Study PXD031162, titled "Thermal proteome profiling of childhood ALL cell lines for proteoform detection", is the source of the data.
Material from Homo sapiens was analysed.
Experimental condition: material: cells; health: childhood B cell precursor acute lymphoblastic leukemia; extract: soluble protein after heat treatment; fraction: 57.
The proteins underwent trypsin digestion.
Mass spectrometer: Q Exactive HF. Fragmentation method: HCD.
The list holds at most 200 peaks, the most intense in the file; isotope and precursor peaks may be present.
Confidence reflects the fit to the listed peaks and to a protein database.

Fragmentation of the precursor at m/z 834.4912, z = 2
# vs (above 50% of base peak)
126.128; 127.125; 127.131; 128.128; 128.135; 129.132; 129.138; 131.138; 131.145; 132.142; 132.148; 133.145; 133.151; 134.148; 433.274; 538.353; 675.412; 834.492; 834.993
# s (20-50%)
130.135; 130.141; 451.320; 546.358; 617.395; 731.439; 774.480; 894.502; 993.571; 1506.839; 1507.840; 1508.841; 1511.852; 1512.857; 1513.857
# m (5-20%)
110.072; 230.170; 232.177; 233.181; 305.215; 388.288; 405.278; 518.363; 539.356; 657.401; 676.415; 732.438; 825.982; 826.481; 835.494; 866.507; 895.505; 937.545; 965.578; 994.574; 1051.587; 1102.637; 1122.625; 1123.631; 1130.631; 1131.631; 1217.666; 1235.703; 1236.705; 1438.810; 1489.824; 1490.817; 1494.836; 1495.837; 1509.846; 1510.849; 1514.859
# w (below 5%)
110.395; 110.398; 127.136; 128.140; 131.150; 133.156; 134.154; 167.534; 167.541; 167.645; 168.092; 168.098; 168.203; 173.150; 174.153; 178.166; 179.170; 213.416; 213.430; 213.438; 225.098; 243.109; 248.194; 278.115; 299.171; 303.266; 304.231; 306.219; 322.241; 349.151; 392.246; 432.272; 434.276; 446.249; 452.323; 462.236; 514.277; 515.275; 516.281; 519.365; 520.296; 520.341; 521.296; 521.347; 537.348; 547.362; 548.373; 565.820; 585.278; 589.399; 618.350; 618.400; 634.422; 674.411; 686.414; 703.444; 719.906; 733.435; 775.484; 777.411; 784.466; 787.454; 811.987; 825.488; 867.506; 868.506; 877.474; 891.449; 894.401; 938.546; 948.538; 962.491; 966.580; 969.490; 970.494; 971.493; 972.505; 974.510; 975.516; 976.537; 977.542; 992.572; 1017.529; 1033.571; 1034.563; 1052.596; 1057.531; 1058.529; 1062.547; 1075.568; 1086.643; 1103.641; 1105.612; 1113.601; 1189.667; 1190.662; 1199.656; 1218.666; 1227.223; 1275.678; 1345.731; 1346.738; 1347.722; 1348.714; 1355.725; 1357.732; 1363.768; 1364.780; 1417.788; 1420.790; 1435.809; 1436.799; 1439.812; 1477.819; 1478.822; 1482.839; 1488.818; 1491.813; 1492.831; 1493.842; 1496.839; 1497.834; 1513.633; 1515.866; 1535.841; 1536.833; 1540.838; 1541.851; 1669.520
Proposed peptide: [TMTpro]-QLANYVHSK[TMTpro]
Confidence: 99%
Modified residues: a TMTpro tag on the N-terminus and a TMTpro tag on K9 | Error: +1.6 ppm | Cleavages seen: 8 of 8 | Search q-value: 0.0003 | Taxon: Homo sapiens | Precursor neutral mass: 1666.968 Da | Order not fixed by the main ion series: none
Fragment ions: 834.492: parent^2 | 134.148: reporter | 133.151: reporter | 834.993: parent^2+i | 133.145: reporter | 132.142: reporter | 132.148: reporter | 127.131: reporter | 128.128: reporter | 127.125: reporter | 675.412: y3 | 128.135: reporter | 129.132: reporter | 131.138: reporter | 126.128: reporter | 131.145: reporter | 538.353: y2 | 129.138: reporter | 433.274: b1 | 894.502: b5 | 993.571: b6 | 731.439: b4 | 451.320: y1 | 130.135: reporter | 130.141: reporter | 546.358: b2 | 617.395: b3 | 774.480: y4 | 1130.631: b7 | 994.574: b6+i | 305.215: tag ion | 1051.587: y6 | 895.505: b5+i | 676.415: y3+i | 866.507: a5 | 1122.625: y7 | 937.545: y5 | 1235.703: y8 | 825.982: parent-NH3^2 | 1131.631: b7+i | 539.356: y2+i | 405.278: a1 | 1123.631: y7+i | 1236.705: y8+i | 657.401: y3-H2O | 518.363: a2 | 835.494: parent^2+2i | 732.438: b4+i | 965.578: a6 | 1217.666: b8 | 110.072: imm. H | 826.481: parent-NH3^2+i | 1102.637: a7 | 1052.596: y6+i | 825.488: parent-H2O^2 | 1218.666: b8+i | 775.484: y4+i | 434.276: b1+i | 547.362: b2+i | 976.537: b6-NH3 | 618.400: b3+i | 452.323: y1+i | 938.546: y5+i | 867.506: a5+i | 703.444: a4 | 589.399: a3 | 1103.641: a7+i | 520.341: y2-H2O | 1034.563: y6-NH3 | 1113.601: b7-NH3 | 966.580: a6+i | 134.154: reporter | 1189.667: a8 | 128.140: reporter | 462.236: int LANY | 133.156: reporter | 1199.656: b8-H2O | 127.136: reporter | 977.542: b6-NH3+i | 225.098: int HS | 278.115: int NY | 877.474: b5-NH3 | 519.365: a2+i | 306.219: tag ion+i | 1033.571: y6-H2O | 131.150: reporter | 733.435: b4+2i | 565.820: b7^2 | 521.347: y2-H2O+i | 868.506: a5+2i | 1190.662: a8+i | 299.171: int LAN | 349.151: int ANY